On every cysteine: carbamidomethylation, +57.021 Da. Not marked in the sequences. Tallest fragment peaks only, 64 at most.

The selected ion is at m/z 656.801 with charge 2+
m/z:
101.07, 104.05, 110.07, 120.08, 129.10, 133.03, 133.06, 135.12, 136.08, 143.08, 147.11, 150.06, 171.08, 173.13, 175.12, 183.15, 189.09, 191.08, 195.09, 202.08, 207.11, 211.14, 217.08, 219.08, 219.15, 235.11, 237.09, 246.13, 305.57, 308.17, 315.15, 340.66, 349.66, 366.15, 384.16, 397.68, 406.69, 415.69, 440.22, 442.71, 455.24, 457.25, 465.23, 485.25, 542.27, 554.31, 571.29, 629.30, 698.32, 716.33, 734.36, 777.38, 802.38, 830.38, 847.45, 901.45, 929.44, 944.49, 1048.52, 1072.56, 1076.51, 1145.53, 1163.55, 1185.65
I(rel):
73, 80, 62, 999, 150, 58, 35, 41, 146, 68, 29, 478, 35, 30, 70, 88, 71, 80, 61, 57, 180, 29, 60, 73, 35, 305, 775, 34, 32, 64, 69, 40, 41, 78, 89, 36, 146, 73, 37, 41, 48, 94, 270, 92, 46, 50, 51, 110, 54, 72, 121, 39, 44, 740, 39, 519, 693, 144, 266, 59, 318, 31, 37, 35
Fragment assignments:
104.05,imm M
120.08,imm F
150.06,y1
202.08,int(SN)
207.11,int(FS-CO)
219.08,y2-H2O
235.11,int(FS)
237.09,y2
315.15,b7++
349.66,b8-H2O++
366.15,y3-H2O
384.16,y3
406.69,b9-H2O++
415.69,b9++
457.25,a5
465.23,b10++
485.25,b5
542.27,b6
629.30,b7
698.32,b8-H2O
716.33,b8
802.38,a9
830.38,b9
901.45,a10
929.44,b10
1048.52,a11
1076.51,b11
1145.53,b12-H2O
1163.55,b12
Best candidate: RAGAEGSSNVFSM
Match probability: 99%
Close rivals: none close
Modifications: none; Chemical formula: C53H85N17O20S; Explained intensity: 77%; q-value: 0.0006; From protein: Myosin regulatory light chain 11 (Myl11, P97457); Neutral mass: 1311.587 Da; Specificity: one end was not made by the enzyme; Order taken from the database: R1-E5

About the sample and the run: The sample derives from Mus musculus. Sample conditions: treatment: pulsed SILAC heavy lysine diet. The protease used was trypsin. Fragmentation | HCD.